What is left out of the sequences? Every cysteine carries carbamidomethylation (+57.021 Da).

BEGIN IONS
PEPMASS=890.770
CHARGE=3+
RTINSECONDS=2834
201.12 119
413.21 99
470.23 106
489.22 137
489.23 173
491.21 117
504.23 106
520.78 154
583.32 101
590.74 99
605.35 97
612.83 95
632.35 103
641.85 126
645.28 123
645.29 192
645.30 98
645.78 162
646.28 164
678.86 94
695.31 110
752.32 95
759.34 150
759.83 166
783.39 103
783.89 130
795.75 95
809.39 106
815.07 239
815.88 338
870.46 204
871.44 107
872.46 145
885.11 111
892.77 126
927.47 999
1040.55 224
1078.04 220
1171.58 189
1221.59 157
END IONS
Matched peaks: y4 at 470.23 | y5 at 583.32 | y8 at 870.46 | y9 at 927.47 | y10 at 1040.55 | y10²⁺ at 520.78 | y19²⁺ at 1078.04 | y21²⁺ at 1221.59 | b10²⁺ at 645.78 | b11²⁺ at 695.31 | b12²⁺ at 759.34 | b13²⁺ at 815.88 | y12-H2O²⁺ at 632.35 | a2 at 201.12 | b10²⁺ M+1 at 646.28
Candidates, best first:
#1 DITWDMIHYDVQLIGGMVLHEGK | high, 90%
Mods: none
Explained intensity: 51%
Bond coverage: 10 of 22
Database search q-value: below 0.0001

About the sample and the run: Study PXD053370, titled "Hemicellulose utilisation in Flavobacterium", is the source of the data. Sample origin: Flavobacterium sp. F52. Experimental condition: strain: DSM2064 (UW101); material: whole cells; medium: minimal A medium with glucose. The protein sample was treated with trypsin for digestion. The instrument was Orbitrap Fusion.